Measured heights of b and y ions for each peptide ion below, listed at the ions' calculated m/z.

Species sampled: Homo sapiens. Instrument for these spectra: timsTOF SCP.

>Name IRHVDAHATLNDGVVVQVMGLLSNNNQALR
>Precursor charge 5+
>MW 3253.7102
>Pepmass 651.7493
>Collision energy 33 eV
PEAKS
288.203  90 <y(2)>
359.240  81 <y(3)>
515.275  50 <y(9)^2>
557.809  34 <b(10)^2>
601.342  73 <y(5)>
621.347  48 <b(5)>
700.855  74 <b(13)^2>
715.383  89 <y(13)^2>
715.385  46 <y(6)>
750.389  64 <b(14)^2>
799.924  100 <b(15)^2>
828.946  85 <y(15)^2>
829.427  47 <y(7)>
829.443  30 <b(7)>
849.458  50 <b(16)^2>
900.480  7 <b(8)>
913.487  71 <b(17)^2>
916.460  54 <y(8)>
1330.690  26 <y(12)>

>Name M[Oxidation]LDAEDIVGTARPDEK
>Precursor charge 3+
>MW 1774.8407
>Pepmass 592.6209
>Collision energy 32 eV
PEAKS
276.155  58 <y(2)>
376.154  45 <b(3)>
486.759  51 <y(9)^2>
488.235  42 <y(4)>
576.233  58 <b(5)>
644.336  44 <y(5)>
665.336  75 <y(12)^2>
691.260  38 <b(6)>
700.854  65 <y(13)^2>
715.373  24 <y(6)>
758.368  40 <y(14)^2>
804.344  51 <b(7)>
814.910  45 <y(15)^2>
816.421  32 <y(7)>
873.442  100 <y(8)>
972.511  23 <y(9)>

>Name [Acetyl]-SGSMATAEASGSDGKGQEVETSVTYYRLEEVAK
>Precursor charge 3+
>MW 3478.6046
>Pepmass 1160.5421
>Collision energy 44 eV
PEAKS
274.103  69 <b(3)>
317.218  64 <y(3)>
405.144  62 <b(4)>
446.261  87 <y(4)>
476.181  83 <b(5)>
577.229  100 <b(6)>
648.266  43 <b(7)>
777.308  57 <b(8)>
779.909  77 <y(13)^2>
848.345  41 <b(9)>
1143.584  74 <y(20)^2>
1273.125  52 <y(23)^2>
1416.680  7 <y(26)^2>
1647.278  6 <y(31)^2>

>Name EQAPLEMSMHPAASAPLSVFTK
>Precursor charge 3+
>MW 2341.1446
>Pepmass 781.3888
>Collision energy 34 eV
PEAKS
258.108  54 <b(2)>
329.146  100 <b(3)>
395.229  34 <y(3)>
577.752  78 <b(10)^2>
581.329  31 <y(5)>
594.835  45 <y(12)^2>
663.364  39 <y(13)^2>
668.325  49 <b(6)>
694.413  48 <y(6)>
697.316  22 <b(13)^2>
728.884  44 <y(14)^2>
740.832  67 <b(14)^2>
772.401  51 <y(15)^2>
791.466  33 <y(7)>
799.365  30 <b(7)>
837.921  76 <y(16)^2>
862.503  39 <y(8)>
886.398  73 <b(8)>
902.442  36 <y(17)^2>
949.535  5 <y(9)>
958.984  74 <y(18)^2>
1007.510  87 <y(19)^2>
1020.572  30 <y(10)>
1043.029  39 <y(20)^2>
1188.662  15 <y(12)>

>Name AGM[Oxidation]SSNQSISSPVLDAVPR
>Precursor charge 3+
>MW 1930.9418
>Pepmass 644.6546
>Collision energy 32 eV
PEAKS
371.240  80 <y(3)>
557.304  69 <y(5)>
670.388  81 <y(6)>
769.457  33 <y(7)>
779.299  70 <b(8)>
866.509  76 <y(8)>
953.541  100 <y(9)>
1040.573  70 <y(10)>

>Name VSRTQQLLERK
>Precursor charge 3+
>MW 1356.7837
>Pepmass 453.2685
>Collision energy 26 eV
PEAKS
303.214  45 <y(2)>
329.716  57 <y(5)^2>
343.209  19 <b(3)>
350.690  41 <b(6)^2>
432.257  75 <y(3)>
444.257  40 <b(4)>
545.341  51 <y(4)>
572.315  32 <b(5)>
586.349  33 <y(9)^2>
629.865  100 <y(10)^2>
658.425  56 <y(5)>
700.374  32 <b(6)>
786.483  10 <y(6)>
813.458  14 <b(7)>

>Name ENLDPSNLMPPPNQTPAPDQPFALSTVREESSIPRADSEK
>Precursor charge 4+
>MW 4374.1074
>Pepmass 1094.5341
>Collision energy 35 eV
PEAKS
357.177  100 <b(3)>
472.204  40 <b(4)>
656.289  59 <b(6)>
852.432  35 <y(15)^2>
883.416  41 <b(8)>
1014.456  63 <b(9)>
1364.183  43 <y(25)^2>
1648.764  45 <b(15)>

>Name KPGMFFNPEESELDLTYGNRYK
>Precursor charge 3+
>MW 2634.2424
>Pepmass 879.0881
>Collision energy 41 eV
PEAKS
226.155  50 <b(2)>
451.230  70 <y(7)^2>
466.277  31 <y(3)>
507.772  69 <y(8)^2>
524.750  100 <b(9)^2>
561.285  65 <b(5)>
565.285  59 <y(9)^2>
580.320  75 <y(4)>
621.828  73 <y(10)^2>
632.787  51 <b(11)^2>
637.342  53 <y(5)>
708.354  46 <b(6)>
794.386  54 <y(13)^2>
800.405  14 <y(6)>
811.364  29 <b(14)^2>
822.397  47 <b(7)>
901.453  77 <y(7)>
964.455  41 <y(16)^2>
1037.990  6 <y(17)^2>
1048.492  35 <b(9)>
1129.564  13 <y(9)>
1254.081  39 <y(21)^2>